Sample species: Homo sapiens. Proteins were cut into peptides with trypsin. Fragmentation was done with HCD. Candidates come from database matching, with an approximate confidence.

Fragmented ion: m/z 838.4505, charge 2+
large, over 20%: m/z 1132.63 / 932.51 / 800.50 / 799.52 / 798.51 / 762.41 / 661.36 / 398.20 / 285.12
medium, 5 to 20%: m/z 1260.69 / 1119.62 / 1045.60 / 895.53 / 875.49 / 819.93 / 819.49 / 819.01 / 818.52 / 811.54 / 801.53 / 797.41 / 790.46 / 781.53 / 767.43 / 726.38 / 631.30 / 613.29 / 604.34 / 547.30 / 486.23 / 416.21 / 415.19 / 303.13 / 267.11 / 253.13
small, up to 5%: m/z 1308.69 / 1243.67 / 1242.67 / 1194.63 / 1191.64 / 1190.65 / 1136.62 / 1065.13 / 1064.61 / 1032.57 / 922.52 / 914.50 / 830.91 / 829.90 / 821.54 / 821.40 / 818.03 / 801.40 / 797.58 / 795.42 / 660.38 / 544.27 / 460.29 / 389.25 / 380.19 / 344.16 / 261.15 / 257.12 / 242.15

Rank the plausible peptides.
(carb)-GTTLQSLGLTGGSATIR, firm

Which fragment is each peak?
242.15 (int. LQ), 285.12 (b3-H2O), 303.13 (b3), 389.25 (y3), 398.20 (b4-H2O), 416.21 (b4), 460.29 (y4), 544.27 (b5), 604.34 (y6), 613.29 (b6-H2O), 631.30 (b6), 661.36 (y7), 726.38 (b7-H2O), 762.41 (y8), 875.49 (y9), 932.51 (y10), 1045.60 (y11), 1132.63 (y12), 1242.67 (y13-H2O), 1243.67 (y13-NH3), 1260.69 (y13)